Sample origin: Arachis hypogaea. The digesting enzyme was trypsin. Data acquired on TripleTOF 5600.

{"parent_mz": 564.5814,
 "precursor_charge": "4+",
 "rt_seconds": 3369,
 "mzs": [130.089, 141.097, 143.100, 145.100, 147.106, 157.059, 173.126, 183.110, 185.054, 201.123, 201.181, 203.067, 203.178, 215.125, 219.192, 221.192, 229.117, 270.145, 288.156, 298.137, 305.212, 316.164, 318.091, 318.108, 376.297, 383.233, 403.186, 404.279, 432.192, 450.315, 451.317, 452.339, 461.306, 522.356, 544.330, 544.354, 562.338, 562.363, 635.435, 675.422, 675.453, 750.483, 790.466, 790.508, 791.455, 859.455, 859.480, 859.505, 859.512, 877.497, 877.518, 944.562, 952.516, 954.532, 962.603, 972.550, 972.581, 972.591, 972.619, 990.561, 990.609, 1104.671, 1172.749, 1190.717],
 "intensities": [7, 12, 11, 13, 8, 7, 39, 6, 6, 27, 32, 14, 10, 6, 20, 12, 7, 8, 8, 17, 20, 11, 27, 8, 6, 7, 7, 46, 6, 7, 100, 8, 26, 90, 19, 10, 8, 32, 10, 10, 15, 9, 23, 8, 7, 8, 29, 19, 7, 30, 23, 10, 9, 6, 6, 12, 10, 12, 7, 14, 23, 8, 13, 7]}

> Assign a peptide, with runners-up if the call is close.
#1 (+304.21)-VGTLDSLLSLSDDLAK(+304.21)	firm

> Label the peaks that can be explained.
173.126  int SL-CO
185.054  int DS-H2O
201.123  int SL
203.067  int DS
229.117  int LD
270.145  int SLS-H2O
288.156  int SLS
305.212  intact tag
318.091  int SDD
404.279  b1
451.317  y1
461.306  b2
522.356  y2
544.330  b3-H2O
635.435  y3
675.422  b4
790.466  b5
859.480  b6-H2O
877.497  b6
952.516  y6
972.581  b7-H2O
990.561  b7
1190.717  b9